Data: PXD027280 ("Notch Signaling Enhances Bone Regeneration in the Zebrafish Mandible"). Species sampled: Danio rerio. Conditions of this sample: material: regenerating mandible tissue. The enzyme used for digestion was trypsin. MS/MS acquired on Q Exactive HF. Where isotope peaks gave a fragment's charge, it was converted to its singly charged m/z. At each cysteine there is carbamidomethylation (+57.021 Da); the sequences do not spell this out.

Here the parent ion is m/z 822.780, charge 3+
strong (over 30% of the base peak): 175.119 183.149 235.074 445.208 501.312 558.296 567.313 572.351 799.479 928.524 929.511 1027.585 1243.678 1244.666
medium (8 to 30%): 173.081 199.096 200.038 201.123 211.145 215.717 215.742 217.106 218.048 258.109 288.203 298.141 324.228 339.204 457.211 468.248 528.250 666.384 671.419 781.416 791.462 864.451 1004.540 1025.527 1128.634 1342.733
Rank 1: SM[Oxidation]PILPIQEVVDTVEQVANVIR (prob. 0.99)
Modified residues: oxidation on M2
Formula: C108H184N28O35S
Bonds covered: 15 of 21
Protein: Uncharacterized protein si:dkey-250d21.1 (si:dkey-250d21.1, A0A8M1RR96)
Location: 343-364
Explained peaks: y1 at 175.119 | internal-PI-28 at 183.149 | internal-TV at 201.123 | internal-PI at 211.145 | b2 at 235.074 | internal-QE at 258.109 | y2 at 288.203 | internal-PIL at 324.228 | internal-PIQ at 339.204 | b4 at 445.208 | internal-PIQE at 468.248 | y4 at 501.312 | b5 at 558.296 | internal-PIQEV at 567.313 | y5 at 572.351 | internal-PIQEVV at 666.384 | y6 at 671.419 | y7 at 799.479 | y8 at 928.524 | b9 at 1025.527 | y9 at 1027.585 | y10 at 1128.634 | y11 at 1243.678 | y12 at 1342.733